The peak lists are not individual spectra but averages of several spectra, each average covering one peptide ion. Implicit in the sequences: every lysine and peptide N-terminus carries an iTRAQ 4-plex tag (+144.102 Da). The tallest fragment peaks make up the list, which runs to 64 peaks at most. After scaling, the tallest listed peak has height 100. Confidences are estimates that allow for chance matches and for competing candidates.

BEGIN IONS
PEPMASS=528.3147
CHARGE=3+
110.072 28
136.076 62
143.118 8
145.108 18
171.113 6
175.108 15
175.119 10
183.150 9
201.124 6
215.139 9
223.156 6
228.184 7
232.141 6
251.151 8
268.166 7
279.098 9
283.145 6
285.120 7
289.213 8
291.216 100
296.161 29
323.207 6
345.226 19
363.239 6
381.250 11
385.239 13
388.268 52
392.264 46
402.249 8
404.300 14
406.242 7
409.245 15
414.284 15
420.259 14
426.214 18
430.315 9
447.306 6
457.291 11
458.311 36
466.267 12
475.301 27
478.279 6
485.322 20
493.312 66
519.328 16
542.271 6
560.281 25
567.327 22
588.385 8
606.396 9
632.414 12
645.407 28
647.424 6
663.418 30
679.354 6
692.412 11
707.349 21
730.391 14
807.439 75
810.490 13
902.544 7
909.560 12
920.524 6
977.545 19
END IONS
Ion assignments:
291.216,y1 +K
392.264,y2 +T
493.312,y3 +T
606.396,y4 +L
663.418,y5 +G
232.141,b1 +S
345.226,b2 +L
458.311,b3 +L
692.412,b5 +AY
807.439,b6 +D
920.524,b7 +L
977.545,b8 +G
475.301,y3-H2O
588.385,y4-H2O
645.407,y5-H2O
323.207,y5-H2O 2+
430.315,a3
143.118,int. LG-CO
171.113,int. LG
215.139,int. LT
279.098,int. YD
385.239,int. LGLT
136.076,Imm-Y
145.108,intact tag
Proposed peptide: SLLAYDLGLTTK
Confidence: firm, 99%
Modified residues: only the fixed ones
Molecular formula: C67[13C]6H123N15[15N]2O21
Monoisotopic mass: 1581.9221 Da
Bond coverage: 10 of 11
Order taken from the database: A4-Y5

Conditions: The sample was obtained from Plasmodium falciparum. Peptide fragmentation: HCD.